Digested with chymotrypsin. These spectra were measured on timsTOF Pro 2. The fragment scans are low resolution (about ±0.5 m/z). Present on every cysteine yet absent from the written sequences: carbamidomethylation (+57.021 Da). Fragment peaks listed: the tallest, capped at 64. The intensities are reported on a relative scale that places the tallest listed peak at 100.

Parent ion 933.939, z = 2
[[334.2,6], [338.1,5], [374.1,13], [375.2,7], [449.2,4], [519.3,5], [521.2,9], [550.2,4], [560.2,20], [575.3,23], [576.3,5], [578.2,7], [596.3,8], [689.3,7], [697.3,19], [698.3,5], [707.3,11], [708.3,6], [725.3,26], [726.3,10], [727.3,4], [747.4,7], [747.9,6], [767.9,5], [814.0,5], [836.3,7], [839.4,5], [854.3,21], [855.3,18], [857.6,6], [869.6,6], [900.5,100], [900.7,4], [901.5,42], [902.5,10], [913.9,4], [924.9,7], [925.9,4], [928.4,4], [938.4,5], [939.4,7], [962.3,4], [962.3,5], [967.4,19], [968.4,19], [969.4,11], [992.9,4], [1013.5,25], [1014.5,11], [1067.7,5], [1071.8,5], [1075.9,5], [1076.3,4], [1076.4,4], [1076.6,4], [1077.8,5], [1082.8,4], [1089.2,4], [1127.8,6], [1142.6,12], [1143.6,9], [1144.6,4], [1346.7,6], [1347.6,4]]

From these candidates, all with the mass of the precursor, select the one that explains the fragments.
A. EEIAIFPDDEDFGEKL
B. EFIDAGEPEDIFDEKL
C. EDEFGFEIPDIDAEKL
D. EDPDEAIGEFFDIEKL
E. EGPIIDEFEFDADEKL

EDEFGFEIPDIDAEKL, choice C.

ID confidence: confident, 99%
Explained peaks: 374.1: b3; 521.2: b4; 550.2: a5; 560.2: b5-H2O; 575.3: y5; 576.3: y5 M+1; 578.2: b5; 697.3: a6; 707.3: b6-H2O; 725.3: b6; 726.3: b6 M+1; 747.4: y13 2+; 836.3: b7-H2O; 854.3: b7; 900.5: y8; 924.9: prec-H2O 2+; 939.4: a8; 967.4: b8; 1013.5: y9; 1014.5: y9 M+1; 1142.6: y10; 1143.6: y10 M+1; 1346.7: y12; 1347.6: y12 M+1